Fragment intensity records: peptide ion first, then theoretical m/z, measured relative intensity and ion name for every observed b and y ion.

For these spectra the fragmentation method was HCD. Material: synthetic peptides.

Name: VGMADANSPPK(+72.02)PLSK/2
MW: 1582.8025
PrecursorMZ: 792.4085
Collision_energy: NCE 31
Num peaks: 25
147.113 17 y1
157.097 18 b2
234.145 31 y2
288.138 20 b3
347.229 9 y3
359.175 7 b4
419.755 4 y7++
444.282 64 y4
474.202 10 b5
613.325 1 y11++
619.298 4 b12++
644.398 7 y5
659.282 1 b7
714.364 1 y13++
719.356 1 b14++
741.451 9 y6
746.314 4 b8
838.503 100 y7
925.535 35 y8
940.419 1 b10
1039.578 13 y9
1110.615 8 y10
1140.535 1 b11
1225.642 22 y11
1296.679 8 y12

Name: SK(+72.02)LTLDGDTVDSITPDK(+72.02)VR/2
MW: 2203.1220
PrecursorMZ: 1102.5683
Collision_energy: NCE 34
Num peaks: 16
175.119 55 y1
288.155 100 b2
401.239 29 b3
474.303 41 y3
502.287 15 b4
686.383 65 y5
787.420 48 b7
787.431 48 y6
987.547 35 y8
1102.563 25 b10
1102.574 25 y9
1201.642 10 y10
1302.690 22 y11
1474.738 21 y13
1589.765 12 y14
1803.897 9 y16

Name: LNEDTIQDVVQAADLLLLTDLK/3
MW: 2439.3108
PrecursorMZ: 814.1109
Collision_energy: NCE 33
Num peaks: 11
147.113 100 y1
228.134 61 b2
260.197 37 y2
357.177 25 b3
573.251 29 b5
589.356 36 y5
702.440 20 y6
814.394 21 b7
1043.635 41 y9
1114.672 27 y10
1313.767 58 y12

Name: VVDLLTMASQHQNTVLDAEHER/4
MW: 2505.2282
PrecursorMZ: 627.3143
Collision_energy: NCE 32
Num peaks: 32
175.119 56 y1
199.144 72 b2
221.114 11 y3++
304.162 4 y2
314.171 100 b3
321.154 8 y5++
357.181 3 y9+++
378.667 3 y6++
395.195 24 y10+++
427.255 29 b4
435.209 18 y7++
441.220 19 y3
526.254 2 y13+++
540.339 6 b5
570.263 10 y4
622.623 11 y16+++
641.300 86 y5
656.306 47 y17+++
694.001 8 y18+++
724.847 42 y12++
756.327 73 y6
832.393 15 y14++
867.911 71 y15++
869.411 45 y7
933.432 60 y16++
968.480 10 y8
983.955 58 y17++
1040.497 33 y18++
1069.527 33 y9
1154.553 6 y20++
1183.570 8 y10
1576.746 1 y13

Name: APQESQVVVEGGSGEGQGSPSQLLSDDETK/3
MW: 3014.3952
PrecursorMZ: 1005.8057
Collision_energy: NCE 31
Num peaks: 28
147.113 2 y1
248.160 12 y2
297.156 4 b3
377.203 3 y3
426.198 9 b4
492.230 17 y4
607.257 9 y5
616.804 33 y11++
641.289 10 b6
688.831 6 y13++
694.289 100 y6
740.357 41 b7
781.371 1 y15++
807.373 39 y7
839.426 70 b8
920.457 38 y8
938.494 40 b9
974.940 26 y20++
1048.516 6 y9
1067.537 30 b10
1124.558 9 b11
1135.548 7 y10
1232.600 63 y11
1319.633 7 y12
1376.654 30 y13
1454.676 23 b15
1690.777 5 y16
1783.809 4 b19

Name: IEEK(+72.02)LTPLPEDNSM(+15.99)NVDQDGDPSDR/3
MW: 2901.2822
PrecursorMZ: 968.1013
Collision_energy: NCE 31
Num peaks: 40
175.119 27 y1
243.134 11 b2
290.146 3 y2
295.132 1 y5++
372.177 4 b3
377.178 2 y3
474.231 100 y4
498.784 1 b8++
547.311 1 b9++
572.293 22 b4
589.258 7 y5
609.255 2 y11++
646.279 25 y6
669.345 6 b11++
682.773 2 y12++
685.377 12 b5
726.289 2 y13++
726.367 1 b12++
761.306 7 y7
783.310 1 y14++
786.424 8 b6
883.477 3 b7
889.365 10 y8
905.345 2 y16++
953.871 33 y17++
996.561 6 b8
1004.392 33 y9
1010.413 1 y18++
1058.940 2 y19++
1103.460 5 y10
1109.464 2 y20++
1217.503 9 y11
1222.656 1 b10
1266.064 1 y22++
1330.585 2 y23++
1364.538 4 y12
1451.570 1 y13
1451.726 1 b12
1680.640 1 y15
1809.683 1 y16

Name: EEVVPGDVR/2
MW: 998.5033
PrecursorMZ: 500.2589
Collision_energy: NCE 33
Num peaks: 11
175.119 11 y1
259.092 36 b2
272.148 16 y5++
274.187 61 y2
358.161 13 b3
389.214 1 y3
446.236 5 y4
543.289 100 y5
642.357 18 y6
741.425 17 y7
870.468 1 y8

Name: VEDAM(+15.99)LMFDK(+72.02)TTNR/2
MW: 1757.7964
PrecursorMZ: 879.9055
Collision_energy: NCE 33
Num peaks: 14
175.119 83 y1
229.118 14 b2
344.145 25 b3
390.210 6 y3
415.182 5 b4
491.257 7 y4
562.218 6 b5
691.373 51 y5
806.400 32 y6
953.469 83 y7
1084.509 100 y8
1197.593 62 y9
1344.629 10 y10
1415.666 6 y11

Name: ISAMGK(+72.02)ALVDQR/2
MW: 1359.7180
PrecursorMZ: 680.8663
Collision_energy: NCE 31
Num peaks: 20
175.119 65 y1
201.123 17 b2
272.160 68 b3
303.178 100 y2
418.204 22 y3
460.222 12 b5
472.268 2 b9++
479.769 7 y8++
517.273 33 y4
624.324 2 y11++
630.357 30 y5
660.339 8 b6
701.394 67 y6
731.376 10 b7
901.510 11 y7
943.528 1 b9
958.532 95 y8
1089.572 31 y9
1160.609 12 y10
1247.641 6 y11

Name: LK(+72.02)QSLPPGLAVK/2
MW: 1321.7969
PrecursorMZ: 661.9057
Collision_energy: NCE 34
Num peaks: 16
147.113 6 y1
246.181 3 y2
314.207 33 b2
317.218 3 y3
341.218 2 y7++
430.302 1 y4
442.266 10 b3
487.324 2 y5
529.298 5 b4
584.377 10 y6
605.364 1 y11++
642.382 1 b5
681.429 100 y7
794.513 8 y8
881.545 18 y9
1009.604 19 y10

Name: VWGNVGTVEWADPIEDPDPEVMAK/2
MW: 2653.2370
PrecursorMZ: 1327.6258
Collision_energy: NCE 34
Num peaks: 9
218.150 13 y2
286.155 24 b2
349.190 27 y3
448.259 15 y4
457.219 29 b4
556.288 13 b5
674.354 100 y6
886.434 64 y8
1340.640 21 y12